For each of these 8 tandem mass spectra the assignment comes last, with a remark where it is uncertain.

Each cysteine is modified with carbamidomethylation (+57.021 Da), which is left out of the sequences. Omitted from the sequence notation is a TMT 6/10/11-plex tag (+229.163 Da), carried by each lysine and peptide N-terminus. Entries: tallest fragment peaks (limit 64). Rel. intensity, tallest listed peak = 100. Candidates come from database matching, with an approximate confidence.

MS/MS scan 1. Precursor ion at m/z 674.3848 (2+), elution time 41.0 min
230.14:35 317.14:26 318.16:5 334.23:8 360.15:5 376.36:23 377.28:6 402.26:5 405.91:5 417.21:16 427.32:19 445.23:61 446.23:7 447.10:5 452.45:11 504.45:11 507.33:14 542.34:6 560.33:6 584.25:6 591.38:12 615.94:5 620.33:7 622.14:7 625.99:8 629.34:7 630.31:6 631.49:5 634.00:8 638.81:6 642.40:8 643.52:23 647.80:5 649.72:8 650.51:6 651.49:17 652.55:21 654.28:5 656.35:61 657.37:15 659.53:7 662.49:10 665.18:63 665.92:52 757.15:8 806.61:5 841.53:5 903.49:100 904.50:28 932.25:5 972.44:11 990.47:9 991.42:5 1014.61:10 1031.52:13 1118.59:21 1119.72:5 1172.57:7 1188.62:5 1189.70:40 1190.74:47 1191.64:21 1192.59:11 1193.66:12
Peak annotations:
- b1, 317.14
- y1, 376.36
- y1 13C, 377.28
- a2, 417.21
- b2-H2O, 427.32
- b2, 445.23
- b2 13C, 446.23
- y6++, 452.45
- y2, 504.45
- y7-H2O++, 507.33
- b3, 542.34
- y3, 591.38
- precursor-H2O++, 665.18
- y6, 903.49
- y6 13C, 904.50
- b7, 972.44
- y7, 1031.52
Proposed peptide: SQPQSSQK
Probability correct: 75%
Alternatives: other (prob. 25%)

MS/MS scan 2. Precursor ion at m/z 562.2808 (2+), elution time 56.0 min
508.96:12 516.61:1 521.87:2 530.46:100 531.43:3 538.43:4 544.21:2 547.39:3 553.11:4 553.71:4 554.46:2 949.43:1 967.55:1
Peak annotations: -
Proposed peptide: no peptide assigned

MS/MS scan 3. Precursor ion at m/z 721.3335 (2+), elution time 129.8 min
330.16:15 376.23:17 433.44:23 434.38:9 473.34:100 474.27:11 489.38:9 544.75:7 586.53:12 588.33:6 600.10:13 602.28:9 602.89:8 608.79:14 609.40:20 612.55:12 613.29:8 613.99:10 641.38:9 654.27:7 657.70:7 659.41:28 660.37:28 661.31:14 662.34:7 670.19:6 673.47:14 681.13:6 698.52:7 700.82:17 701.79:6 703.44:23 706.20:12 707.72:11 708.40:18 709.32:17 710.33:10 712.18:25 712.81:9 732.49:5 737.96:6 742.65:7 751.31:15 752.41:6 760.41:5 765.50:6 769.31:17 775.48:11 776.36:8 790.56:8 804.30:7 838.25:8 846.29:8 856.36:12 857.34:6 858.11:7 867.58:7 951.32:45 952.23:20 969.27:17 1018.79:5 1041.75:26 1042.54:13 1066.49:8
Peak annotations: -
Proposed peptide: no confident match

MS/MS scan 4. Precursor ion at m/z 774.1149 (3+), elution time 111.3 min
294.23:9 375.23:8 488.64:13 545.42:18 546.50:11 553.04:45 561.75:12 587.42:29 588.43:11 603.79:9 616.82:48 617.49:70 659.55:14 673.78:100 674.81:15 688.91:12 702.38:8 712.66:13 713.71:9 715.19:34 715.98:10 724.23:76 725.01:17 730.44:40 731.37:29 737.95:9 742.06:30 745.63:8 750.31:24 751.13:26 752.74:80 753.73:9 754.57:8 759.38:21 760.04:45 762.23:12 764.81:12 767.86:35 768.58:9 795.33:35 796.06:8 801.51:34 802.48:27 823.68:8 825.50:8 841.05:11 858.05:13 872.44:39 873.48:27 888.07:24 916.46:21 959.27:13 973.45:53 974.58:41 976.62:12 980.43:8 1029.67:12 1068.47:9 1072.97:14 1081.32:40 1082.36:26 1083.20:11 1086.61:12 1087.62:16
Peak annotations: -
Proposed peptide: unknown

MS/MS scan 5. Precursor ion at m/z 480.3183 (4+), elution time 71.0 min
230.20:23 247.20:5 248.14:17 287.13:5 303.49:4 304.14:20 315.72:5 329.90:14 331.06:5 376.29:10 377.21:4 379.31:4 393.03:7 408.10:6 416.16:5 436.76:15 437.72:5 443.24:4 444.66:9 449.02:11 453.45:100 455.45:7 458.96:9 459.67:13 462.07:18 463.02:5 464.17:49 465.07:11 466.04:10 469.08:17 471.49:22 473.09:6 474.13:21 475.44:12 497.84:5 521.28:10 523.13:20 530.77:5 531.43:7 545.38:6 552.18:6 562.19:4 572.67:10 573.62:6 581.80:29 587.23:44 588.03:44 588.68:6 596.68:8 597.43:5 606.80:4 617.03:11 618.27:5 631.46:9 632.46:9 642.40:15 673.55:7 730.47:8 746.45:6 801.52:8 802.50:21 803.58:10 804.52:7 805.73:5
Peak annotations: -
Proposed peptide: no reliable match

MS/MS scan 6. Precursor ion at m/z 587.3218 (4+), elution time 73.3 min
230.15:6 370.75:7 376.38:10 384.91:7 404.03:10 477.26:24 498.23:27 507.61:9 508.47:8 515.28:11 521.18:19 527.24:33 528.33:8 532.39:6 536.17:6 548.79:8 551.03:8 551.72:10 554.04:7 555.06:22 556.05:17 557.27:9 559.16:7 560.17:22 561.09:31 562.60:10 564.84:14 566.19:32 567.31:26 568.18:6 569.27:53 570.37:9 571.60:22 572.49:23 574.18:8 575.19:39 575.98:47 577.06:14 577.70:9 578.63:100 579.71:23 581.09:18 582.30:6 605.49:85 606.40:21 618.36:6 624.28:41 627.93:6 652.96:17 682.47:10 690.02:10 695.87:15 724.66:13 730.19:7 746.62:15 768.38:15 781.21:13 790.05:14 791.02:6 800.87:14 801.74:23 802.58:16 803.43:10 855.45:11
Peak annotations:
- y6++, 384.91
- y4, 477.26
- b11+++, 527.24
- y10++, 569.27
- y5 or b7++, 605.49
- b13+++, 624.28
- b9++, 682.47
- b10++, 746.62
- y6, 768.38
- b11++, 790.05
- y7, 855.45
Proposed peptide: KPHAFAVPGQSYQSQSR
Probability correct: 75%
Alternatives: other (prob. 25%)

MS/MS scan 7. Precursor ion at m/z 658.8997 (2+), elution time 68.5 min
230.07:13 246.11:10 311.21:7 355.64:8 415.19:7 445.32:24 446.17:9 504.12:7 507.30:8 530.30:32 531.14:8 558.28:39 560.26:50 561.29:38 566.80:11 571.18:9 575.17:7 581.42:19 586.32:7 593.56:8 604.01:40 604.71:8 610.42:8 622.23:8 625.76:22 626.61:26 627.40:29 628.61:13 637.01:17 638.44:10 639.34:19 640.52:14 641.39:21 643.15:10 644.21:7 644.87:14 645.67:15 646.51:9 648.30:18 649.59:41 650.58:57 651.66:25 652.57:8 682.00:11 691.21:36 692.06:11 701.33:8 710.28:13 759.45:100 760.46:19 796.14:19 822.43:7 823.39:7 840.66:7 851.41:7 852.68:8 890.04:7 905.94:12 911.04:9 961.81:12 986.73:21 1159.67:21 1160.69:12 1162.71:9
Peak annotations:
- b2, 445.32
- b2 13C, 446.17
- a3, 530.30
- b3, 558.28
- b4-NH3, 638.44
- precursor-H2O++, 649.59
- y5, 759.45
- y5 13C, 760.46
- b6-H2O, 822.43
- b6, 840.66
- y7, 986.73
Proposed peptide: TNIPANTK
Probability correct: 25%
Alternatives: other (prob. 75%)

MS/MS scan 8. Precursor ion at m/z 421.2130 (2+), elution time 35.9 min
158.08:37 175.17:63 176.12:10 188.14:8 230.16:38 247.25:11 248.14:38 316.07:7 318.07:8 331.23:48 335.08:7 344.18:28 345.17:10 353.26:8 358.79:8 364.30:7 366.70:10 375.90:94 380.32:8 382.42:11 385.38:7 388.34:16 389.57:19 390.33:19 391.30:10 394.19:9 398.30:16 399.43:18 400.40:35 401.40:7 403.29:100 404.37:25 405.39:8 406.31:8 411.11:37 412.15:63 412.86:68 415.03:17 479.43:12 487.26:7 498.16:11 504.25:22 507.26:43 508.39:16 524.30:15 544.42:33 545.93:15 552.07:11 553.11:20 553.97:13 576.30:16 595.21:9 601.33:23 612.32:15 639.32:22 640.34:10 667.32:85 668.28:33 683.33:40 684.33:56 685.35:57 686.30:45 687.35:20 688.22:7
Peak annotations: -
Proposed peptide: none found

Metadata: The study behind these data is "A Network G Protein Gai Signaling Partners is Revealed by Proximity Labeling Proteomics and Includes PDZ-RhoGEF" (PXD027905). The sample under study is from Homo sapiens. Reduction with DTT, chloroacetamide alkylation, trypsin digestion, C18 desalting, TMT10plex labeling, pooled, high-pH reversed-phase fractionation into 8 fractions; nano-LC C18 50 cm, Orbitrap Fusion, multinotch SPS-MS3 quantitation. Proteins were digested with trypsin. Tandem mass spectra were obtained on Orbitrap Fusion by means of CID fragmentation. Fragment tolerance: 0.5 m/z.